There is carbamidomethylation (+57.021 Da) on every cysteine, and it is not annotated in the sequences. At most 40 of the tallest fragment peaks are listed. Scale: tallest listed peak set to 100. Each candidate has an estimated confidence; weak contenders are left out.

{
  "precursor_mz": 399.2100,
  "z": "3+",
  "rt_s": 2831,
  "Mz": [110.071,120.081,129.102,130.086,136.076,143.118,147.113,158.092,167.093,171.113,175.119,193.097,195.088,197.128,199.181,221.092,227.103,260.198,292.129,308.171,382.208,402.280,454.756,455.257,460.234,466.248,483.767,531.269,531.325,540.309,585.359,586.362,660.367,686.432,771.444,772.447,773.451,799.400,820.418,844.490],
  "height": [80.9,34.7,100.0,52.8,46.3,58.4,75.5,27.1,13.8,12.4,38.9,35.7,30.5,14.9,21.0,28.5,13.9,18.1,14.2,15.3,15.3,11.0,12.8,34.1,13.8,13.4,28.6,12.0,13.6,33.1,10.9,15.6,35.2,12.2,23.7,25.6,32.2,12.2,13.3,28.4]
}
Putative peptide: MGYALEEVRK, probability 99%
PTMs: none; Formula: C52H86N14O16S; Precursor error: +1.2 ppm; Matched intensity: 36%; Bond coverage: 6 of 9; Observed mass: 1194.608 Da; Order not shown by the fragments: M1-Y3, V8-R9
Fragment assignments: y1 +K 147.113 | y3 +VR 402.280 | y4 +E 531.325 | y5 +E 660.367 | y6 +L 773.451 | y7 +A 844.490 | y1-18 129.102 | y1-17 130.086 | int GYA 292.129 | immonium Y 136.076

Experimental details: The protease used was trypsin. Instrument = Orbitrap Exploris 480; fragmentation = HCD.